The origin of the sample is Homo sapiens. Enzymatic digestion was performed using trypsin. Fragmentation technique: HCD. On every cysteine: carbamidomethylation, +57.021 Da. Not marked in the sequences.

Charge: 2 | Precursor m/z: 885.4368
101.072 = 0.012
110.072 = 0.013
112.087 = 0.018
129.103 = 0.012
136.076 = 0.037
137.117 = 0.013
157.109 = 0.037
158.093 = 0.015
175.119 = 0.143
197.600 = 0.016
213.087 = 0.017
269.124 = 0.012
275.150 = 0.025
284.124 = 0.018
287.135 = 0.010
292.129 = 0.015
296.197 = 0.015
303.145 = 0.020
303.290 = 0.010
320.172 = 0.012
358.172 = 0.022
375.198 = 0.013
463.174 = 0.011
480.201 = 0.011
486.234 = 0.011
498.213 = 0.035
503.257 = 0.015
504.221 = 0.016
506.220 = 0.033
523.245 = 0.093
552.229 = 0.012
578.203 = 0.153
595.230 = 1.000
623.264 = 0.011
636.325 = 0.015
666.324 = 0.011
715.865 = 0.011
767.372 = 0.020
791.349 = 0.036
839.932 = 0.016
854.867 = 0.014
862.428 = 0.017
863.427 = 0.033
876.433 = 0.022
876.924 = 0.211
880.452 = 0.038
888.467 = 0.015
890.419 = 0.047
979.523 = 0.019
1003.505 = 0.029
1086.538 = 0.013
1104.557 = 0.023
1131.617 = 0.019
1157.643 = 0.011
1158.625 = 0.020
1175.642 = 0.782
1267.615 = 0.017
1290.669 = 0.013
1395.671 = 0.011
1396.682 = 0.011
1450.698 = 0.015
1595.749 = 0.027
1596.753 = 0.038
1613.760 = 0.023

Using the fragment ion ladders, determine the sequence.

Precursor: m/z 885.4368; charge: 2+; neutral mass: 1768.859 Da.

From a start of water plus a proton (19.018), the y ions read from the C-terminal end:
y1 175.119: +156.101 = R
y3 375.198: +200.079 = a gap that fits A + E (order open)
y4 503.257: +128.059 = Q
y5 666.324: +163.067 = Y
y6 767.372: +101.048 = T
y7 880.452: +113.080 = L/I
y8 979.523: +99.071 = V
y10 1175.642: +196.119 = a gap that fits P + V (order open)
y11 1290.669: +115.027 = D
y12 1450.698: +160.029 = C(+57.02)
y13 1613.760: +163.062 = Y
Going from the last y ion to the whole peptide (MH+): 156.11 = R

The b-ion series, read from the N-terminus, with a start of 1.007 (one proton):
b2 320.172: +319.165 = a gap that fits R + Y (order open)
b3 480.201: +160.029 = C(+57.02)
b4 595.230: +115.029 = D
b6 791.349: +196.119 = a gap that fits P + V (order open)
b7 890.419: +99.070 = V
b8 1003.505: +113.086 = L/I
b9 1104.557: +101.052 = T
b10 1267.615: +163.058 = Y
b11 1395.671: +128.056 = Q
b13 1595.749: +200.078 = a gap that fits A + E (order open)
Step from the final b ion to the whole peptide (MH+ - H2O): 156.11 = R

What the steps support is RYCD[196.119]VLTYQ[200.078]R; they leave the rest open. Any L could be I.

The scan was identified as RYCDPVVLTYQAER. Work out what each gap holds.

196.119 = PV (calculated 196.121)
200.078 = AE (calculated 200.080)
Calculated mass 1768.857 Da; observed 1768.859 Da.

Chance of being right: 0.99
Annotated peaks: 101.07 -> Imm-Q, 112.09 -> Imm-R-NH3, 136.08 -> Imm-Y, 157.11 -> y1-H2O, 158.09 -> y1-NH3, 175.12 -> y1, 213.09 -> int(DP), 287.14 -> y2-NH3, 292.13 -> int(YQ), 296.20 -> int(PVV), 303.15 -> b2-NH3, 320.17 -> b2, 358.17 -> y3-NH3, 375.20 -> y3, 463.17 -> b3-NH3, 480.20 -> b3, 486.23 -> y4-NH3, 503.26 -> y4, 578.20 -> b4-NH3, 595.23 -> b4, 666.32 -> y5, 767.37 -> y6, 791.35 -> b6, 862.43 -> a7, 863.43 -> y7-NH3, 876.43 -> precursor-H2O(2+), 876.92 -> precursor-NH3(2+), 880.45 -> y7, 890.42 -> b7, 979.52 -> y8, 1003.51 -> b8, 1086.54 -> b9-H2O, 1104.56 -> b9, 1158.63 -> y10-NH3, 1175.64 -> y10, 1267.62 -> b10, 1290.67 -> y11, 1395.67 -> b11, 1396.68 -> b11 iso1, 1450.70 -> y12, 1595.75 -> b13, 1596.75 -> b13 iso1, 1613.76 -> y13